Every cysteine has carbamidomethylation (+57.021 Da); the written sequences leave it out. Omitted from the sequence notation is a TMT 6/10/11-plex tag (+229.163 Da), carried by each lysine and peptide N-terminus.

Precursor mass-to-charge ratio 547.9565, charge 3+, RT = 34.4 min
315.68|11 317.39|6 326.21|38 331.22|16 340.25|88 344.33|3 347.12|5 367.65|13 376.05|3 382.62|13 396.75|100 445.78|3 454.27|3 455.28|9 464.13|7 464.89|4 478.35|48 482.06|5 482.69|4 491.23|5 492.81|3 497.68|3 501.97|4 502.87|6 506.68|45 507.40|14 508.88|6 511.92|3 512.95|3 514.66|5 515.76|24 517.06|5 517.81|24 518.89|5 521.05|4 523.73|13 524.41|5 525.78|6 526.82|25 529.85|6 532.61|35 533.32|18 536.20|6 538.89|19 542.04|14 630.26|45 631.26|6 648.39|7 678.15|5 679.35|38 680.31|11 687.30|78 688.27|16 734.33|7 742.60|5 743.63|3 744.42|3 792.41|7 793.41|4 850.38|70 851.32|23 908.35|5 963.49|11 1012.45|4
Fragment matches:
  347.12 y3
  533.32 y5
  630.26 y6
  315.68 y6^2
  687.30 y7
  344.33 y7^2
  850.38 y8
  963.49 y9
  367.65 y10^3
  455.28 b2
  679.35 b4
  340.25 b4^2
  792.41 b5
  478.35 b6^2
  1012.45 b7
  506.68 b7^2
  648.39 b10^2
  734.33 b12^2
  396.75 b5^2 or y11^3
  631.26 y6 isotope
  680.31 b4 isotope
  688.27 y7 isotope
  793.41 b5 isotope
  851.32 y8 isotope
Candidate peptides: {"PQSHLYGPGETAR": "99%"}
Modified residues: only the fixed ones; Observed mass: 1640.848 Da

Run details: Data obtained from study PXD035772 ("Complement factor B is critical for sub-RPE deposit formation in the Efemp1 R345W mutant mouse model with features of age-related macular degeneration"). Sample source (organism): Mus musculus. The enzyme used for digestion was trypsin. Spectra were acquired by CID fragmentation; the instrument was Orbitrap Fusion Lumos. Expect fragment mass errors of up to 0.5 m/z.